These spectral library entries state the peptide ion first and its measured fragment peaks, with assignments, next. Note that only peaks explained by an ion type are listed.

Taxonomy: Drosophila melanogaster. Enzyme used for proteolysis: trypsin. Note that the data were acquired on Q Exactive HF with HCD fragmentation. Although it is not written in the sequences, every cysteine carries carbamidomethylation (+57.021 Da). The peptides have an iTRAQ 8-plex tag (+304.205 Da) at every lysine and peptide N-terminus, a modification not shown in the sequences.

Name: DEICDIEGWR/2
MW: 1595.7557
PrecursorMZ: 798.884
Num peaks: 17
133.041 11 imm(C(cam))
158.091 46 y1-NH3
159.090 50 imm(W)
175.117 99 y1
216.109 10 internal GW-CO
244.105 33 internal GW
276.062 15 internal CD
305.207 11 whole tag
418.216 74 y3
420.233 100 b1
549.275 58 b2
660.340 74 y5
662.355 12 b3
935.392 18 y7
937.407 44 b5
1050.483 18 b6
1177.510 13 y9
Chance of being right: 0.99

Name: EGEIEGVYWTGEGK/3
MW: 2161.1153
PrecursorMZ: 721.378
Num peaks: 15
102.055 22 imm(E)
136.075 81 imm(Y)
159.091 100 imm(W)
434.252 21 b1
451.314 31 y1
491.273 5 b2
508.336 33 y2
620.309 21 b3
694.401 27 y4
733.398 6 b4
795.449 6 y5
862.445 6 b5
919.462 30 b6
990.531 6 a7
1018.539 19 b7
Chance of being right: 0.99

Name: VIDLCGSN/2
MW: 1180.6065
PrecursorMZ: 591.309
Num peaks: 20
127.050 5 internal GS-H2O
133.043 37 imm(C(cam))
133.060 100 y1
145.060 4 internal GS
190.063 3 internal CG-CO
201.121 4 internal ID-CO
202.081 6 y2-H2O
203.065 15 y2-NH3
218.058 13 internal CG
220.092 14 y2
229.116 9 internal ID
259.102 14 y3-H2O
305.090 9 internal CGS
305.208 14 whole tag
376.281 5 a1
404.277 74 b1
419.135 3 y4-H2O
517.360 20 b2
632.385 74 b3
745.475 12 b4
Chance of being right: 0.99

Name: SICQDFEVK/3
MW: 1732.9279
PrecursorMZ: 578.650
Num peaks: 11
101.071 31 imm(Q)
102.055 16 imm(E)
133.042 41 imm(C(cam))
305.207 28 whole tag
392.239 40 b1
451.312 100 y1
487.308 11 b2-H2O
505.320 30 b2
550.379 33 y2
679.424 11 y3
908.441 26 b5
Chance of being right: 0.99